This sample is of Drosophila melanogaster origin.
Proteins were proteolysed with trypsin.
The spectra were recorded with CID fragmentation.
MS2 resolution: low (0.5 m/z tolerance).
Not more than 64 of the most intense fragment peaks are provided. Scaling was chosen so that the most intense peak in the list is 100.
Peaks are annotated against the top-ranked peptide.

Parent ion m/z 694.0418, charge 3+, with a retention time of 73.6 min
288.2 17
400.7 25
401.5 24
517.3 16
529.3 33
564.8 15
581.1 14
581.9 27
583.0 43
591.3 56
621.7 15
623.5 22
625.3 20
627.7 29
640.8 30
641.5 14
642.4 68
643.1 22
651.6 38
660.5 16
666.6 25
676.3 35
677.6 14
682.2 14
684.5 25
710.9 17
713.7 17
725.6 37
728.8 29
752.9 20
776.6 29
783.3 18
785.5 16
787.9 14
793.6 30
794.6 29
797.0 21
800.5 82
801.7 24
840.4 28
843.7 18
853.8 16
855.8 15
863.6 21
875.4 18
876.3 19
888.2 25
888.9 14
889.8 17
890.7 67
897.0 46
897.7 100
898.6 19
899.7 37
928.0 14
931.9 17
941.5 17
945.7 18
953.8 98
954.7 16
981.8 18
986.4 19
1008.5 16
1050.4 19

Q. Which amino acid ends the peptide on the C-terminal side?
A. R, arginine.

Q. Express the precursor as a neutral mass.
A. (m/z − 1.00728) × 3 = 2079.104 Da.

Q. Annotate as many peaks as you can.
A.
| m/z | ion |
|---|---|
| 288.2 | y2 |
| 529.3 | y4 |
| 642.4 | y5 |
| 800.5 | y7 |
| 899.7 | y8 |
| 797.0 | y15 2+ |
| 660.5 | b6 |
| 591.3 | b11 2+ |
| 640.8 | b12 2+ |
| 684.5 | b13 2+ |
| 776.6 | b15 2+ |
| 840.4 | b16 2+ |
| 897.0 | b17 2+ |
| 953.8 | b18 2+ |
| 710.9 | y13 2+ or b14-H2O 2+ |
| 801.7 | y7 13C |

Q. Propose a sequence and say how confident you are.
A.
  SLTWGDYGTSLVSAIQLLR (99%)

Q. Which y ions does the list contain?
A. y2, y4, y5, y7, y8 and y15.

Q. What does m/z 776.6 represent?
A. Ion: b15 2+. m/z: 776.6. Corresponds to the first 15 residues (SLTWGDYGTSLVSAI), charge 2+.

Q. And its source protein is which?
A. Transcription activator GAGA (Trl, Q08605), residues 10 to 28.